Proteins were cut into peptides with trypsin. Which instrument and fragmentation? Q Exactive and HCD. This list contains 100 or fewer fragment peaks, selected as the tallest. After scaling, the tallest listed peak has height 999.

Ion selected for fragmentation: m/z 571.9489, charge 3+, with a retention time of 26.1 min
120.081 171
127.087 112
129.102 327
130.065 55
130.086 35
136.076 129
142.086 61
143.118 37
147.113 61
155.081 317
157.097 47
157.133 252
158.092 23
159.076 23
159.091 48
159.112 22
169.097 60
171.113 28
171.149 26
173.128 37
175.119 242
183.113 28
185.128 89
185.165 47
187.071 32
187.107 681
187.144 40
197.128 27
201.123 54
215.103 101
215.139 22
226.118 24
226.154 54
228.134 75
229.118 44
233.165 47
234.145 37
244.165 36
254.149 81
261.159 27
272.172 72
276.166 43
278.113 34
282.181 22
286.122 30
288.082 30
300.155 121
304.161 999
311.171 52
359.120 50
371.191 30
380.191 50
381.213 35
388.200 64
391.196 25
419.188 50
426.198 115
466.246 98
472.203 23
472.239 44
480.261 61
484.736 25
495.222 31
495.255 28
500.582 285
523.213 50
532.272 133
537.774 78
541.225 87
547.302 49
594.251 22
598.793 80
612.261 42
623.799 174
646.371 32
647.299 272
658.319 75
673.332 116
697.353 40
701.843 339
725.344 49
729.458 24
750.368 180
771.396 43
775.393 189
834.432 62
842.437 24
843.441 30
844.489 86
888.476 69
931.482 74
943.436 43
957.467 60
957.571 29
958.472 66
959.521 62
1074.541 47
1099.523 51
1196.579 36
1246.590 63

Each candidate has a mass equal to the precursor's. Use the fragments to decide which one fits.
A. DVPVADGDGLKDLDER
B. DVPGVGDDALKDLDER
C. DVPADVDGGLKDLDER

B (DVPGVGDDALKDLDER). Matched b and y fragment ions: 11 for A, 18 for B and 11 for C.

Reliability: confident
Fragment annotation: PG-CO internal 127.087 | GV-CO internal 129.102 | PG internal 155.081 | GV internal 157.097 | AL-CO internal 157.133 | y1-NH3 158.092 | DA-CO internal 159.076 | y1 175.119 | AL internal 185.128 | DA internal 187.071 | a2 187.107 | VP internal 197.128 | DL-CO internal 201.123 | b2 215.103 | DL internal 229.118 | VPG internal 254.149 | GDD internal 288.082 | DAL internal 300.155 | y2 304.161 | PGVG internal 311.171 | GDDA internal 359.120 | y6++ 388.200 | y3 419.188 | PGVGD internal 426.198 | KDLD internal 472.239 | y8++ 480.261 | y14+++ 500.582 | y4 532.272 | y9++ 537.774 | PGVGDD internal 541.225 | y11++ 623.799 | y5 647.299 | y12++ 673.332 | y13++ 701.843 | y14++ 750.368 | y6 775.393 | y7 888.476 | y8 959.521 | y9 1074.541 | y11 1246.590